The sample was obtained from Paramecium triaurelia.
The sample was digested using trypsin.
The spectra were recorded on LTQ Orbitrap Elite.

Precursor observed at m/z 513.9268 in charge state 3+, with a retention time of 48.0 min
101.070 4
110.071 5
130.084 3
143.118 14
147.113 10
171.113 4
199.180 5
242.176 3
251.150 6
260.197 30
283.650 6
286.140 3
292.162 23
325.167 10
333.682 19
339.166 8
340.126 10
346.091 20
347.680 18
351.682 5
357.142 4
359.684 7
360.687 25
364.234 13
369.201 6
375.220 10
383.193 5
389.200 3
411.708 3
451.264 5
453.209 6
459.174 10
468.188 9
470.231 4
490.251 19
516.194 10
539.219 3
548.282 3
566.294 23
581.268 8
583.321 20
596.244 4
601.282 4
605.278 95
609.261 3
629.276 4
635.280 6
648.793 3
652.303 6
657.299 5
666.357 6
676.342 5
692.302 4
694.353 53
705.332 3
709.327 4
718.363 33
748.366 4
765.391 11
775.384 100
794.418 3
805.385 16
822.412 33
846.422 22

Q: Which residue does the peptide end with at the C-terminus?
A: Lysine, K.

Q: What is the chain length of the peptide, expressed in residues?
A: It has 14 residues.

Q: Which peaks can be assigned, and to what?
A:
ion	m/z
y1	147.113
y2	260.197
y3	375.220
y4	490.251
y5	605.278
y6	718.363
y6++	359.684
y7	775.384
y8	846.422
y12++	657.299
b3	364.234
b4	451.264
b5	566.294
b5++	283.650
b6	694.353
b6++	347.680
b7	765.391
b8	822.412
b8++	411.708
y1-NH3	130.084
y12-NH3++	648.793
y13-NH3++	705.332
b5-H2O	548.282
b6-H2O	676.342
b6-NH3++	339.166
b7-NH3	748.366
b8-NH3	805.385
a2	199.180
a6	666.357
a8	794.418
int. GL-CO	143.118
int. GL	171.113
int. IH	251.150
int. GLD	286.140
int. HSD	340.126
int. IHSD	453.209
int. LDDD	459.174
imm Q	101.070
imm H	110.071

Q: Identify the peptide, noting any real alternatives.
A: IIHSDQAGLDDDIK
Estimated probability: 99%
Runners-up: -

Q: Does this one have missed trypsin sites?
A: Zero missed sites.